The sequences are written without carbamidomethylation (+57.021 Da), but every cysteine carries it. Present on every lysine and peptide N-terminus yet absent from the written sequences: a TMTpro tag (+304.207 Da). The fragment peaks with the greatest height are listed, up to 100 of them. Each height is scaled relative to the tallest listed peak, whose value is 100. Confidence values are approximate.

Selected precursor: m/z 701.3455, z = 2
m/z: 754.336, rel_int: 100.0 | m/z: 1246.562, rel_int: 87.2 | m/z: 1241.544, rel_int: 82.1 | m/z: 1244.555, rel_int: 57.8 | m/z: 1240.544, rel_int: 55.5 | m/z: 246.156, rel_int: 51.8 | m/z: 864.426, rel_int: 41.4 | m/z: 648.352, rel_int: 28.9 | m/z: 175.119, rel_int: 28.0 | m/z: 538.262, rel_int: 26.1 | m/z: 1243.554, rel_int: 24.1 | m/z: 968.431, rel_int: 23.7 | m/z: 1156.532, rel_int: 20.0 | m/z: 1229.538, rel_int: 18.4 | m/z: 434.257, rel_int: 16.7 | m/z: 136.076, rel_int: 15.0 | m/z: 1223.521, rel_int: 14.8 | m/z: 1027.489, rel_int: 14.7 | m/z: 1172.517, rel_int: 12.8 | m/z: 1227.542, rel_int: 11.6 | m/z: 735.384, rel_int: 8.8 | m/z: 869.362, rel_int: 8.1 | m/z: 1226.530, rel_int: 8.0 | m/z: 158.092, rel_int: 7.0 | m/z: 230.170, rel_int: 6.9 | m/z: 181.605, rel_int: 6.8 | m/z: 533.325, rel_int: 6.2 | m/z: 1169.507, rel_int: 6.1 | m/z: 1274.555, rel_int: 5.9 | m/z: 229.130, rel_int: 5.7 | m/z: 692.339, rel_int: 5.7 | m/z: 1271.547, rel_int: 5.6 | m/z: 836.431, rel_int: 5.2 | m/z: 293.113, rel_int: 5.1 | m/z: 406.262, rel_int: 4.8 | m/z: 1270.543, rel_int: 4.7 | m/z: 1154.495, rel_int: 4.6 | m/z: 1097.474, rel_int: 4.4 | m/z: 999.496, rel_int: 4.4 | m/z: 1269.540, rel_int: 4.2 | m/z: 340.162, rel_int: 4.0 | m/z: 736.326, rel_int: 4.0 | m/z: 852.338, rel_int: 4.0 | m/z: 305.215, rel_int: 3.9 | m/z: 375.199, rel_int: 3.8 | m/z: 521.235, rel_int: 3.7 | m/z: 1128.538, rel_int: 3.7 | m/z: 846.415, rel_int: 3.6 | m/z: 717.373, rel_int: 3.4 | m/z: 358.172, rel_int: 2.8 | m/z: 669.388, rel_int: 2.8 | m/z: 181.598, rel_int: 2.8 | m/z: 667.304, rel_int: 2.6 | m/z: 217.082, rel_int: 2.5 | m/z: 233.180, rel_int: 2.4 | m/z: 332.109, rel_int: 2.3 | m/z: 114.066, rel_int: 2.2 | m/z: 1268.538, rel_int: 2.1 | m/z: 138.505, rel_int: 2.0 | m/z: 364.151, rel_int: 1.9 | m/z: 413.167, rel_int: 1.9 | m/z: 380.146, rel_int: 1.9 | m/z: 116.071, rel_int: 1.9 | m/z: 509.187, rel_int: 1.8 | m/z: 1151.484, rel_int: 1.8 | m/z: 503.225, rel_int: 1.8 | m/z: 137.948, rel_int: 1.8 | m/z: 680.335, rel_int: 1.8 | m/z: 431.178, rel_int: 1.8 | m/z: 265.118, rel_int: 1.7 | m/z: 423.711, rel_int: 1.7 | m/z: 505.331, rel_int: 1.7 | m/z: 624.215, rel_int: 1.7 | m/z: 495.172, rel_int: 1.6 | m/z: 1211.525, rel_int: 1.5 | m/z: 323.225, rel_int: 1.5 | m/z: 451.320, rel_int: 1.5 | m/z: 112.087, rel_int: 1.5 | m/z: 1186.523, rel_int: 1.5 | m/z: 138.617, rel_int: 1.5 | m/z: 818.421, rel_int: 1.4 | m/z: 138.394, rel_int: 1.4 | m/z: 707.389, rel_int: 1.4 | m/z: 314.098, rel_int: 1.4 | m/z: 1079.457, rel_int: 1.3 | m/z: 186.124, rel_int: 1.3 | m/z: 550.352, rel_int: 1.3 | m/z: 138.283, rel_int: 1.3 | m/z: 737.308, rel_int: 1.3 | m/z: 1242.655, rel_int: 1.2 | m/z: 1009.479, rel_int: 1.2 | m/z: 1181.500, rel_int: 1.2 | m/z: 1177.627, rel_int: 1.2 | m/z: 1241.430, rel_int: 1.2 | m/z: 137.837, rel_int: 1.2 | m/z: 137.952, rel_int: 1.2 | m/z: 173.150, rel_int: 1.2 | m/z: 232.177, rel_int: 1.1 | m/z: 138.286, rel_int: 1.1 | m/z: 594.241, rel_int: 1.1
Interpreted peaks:
| m/z | ion |
|---|---|
| 175.119 | y1 |
| 246.156 | y2 |
| 375.199 | y3 |
| 538.262 | y4 |
| 667.304 | y5 |
| 754.336 | y6 |
| 869.362 | y7 |
| 968.431 | y8 |
| 434.257 | b1 |
| 533.325 | b2 |
| 648.352 | b3 |
| 735.384 | b4 |
| 864.426 | b5 |
| 1027.489 | b6 |
| 1156.532 | b7 |
| 158.092 | y1-NH3 |
| 229.130 | y2-NH3 |
| 358.172 | y3-NH3 |
| 521.235 | y4-NH3 |
| 736.326 | y6-H2O |
| 737.308 | y6-NH3 |
| 852.338 | y7-NH3 |
| 717.373 | b4-H2O |
| 846.415 | b5-H2O |
| 1009.479 | b6-H2O |
| 406.262 | a1 |
| 505.331 | a2 |
| 707.389 | a4 |
| 836.431 | a5 |
| 999.496 | a6 |
| 1128.538 | a7 |
| 692.339 | parent-H2O(2+) |
| 217.082 | internal SE |
| 265.118 | internal EY-CO |
| 293.113 | internal EY |
| 314.098 | internal DSE-H2O |
| 332.109 | internal DSE |
| 364.151 | internal YEA |
| 380.146 | internal SEY |
| 431.178 | internal VDSE |
| 495.172 | internal DSEY |
| 509.187 | internal SEYE |
| 112.087 | imm. R-NH3 |
| 136.076 | imm. Y |
| 305.215 | tag ion |
Rank 1: EVDSEYEAR
Confidence in the match: 99%
Modified residues: only the fixed ones
Theoretical neutral mass: 1400.6744 Da
Precursor error: +1.4 ppm
Share of listed intensity explained: 50%
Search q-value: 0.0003
Source protein: ADP-ribosylation factor GTPase-activating protein 2 (Arfgap2, Q99K28)
Protein positions: 439-447
Observed mass: 1400.676 Da

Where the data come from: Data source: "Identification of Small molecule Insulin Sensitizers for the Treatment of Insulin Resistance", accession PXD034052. Origin (species): Mus musculus. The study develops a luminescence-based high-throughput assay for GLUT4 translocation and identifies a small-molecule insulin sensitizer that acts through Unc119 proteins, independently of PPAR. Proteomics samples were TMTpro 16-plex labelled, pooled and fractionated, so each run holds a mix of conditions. Recorded for this sample: multiplex: pooled TMTpro-16plex channels of mixed experimental conditions. The protease used was trypsin. Acquisition details: instrument Orbitrap Eclipse, fragmentation HCD.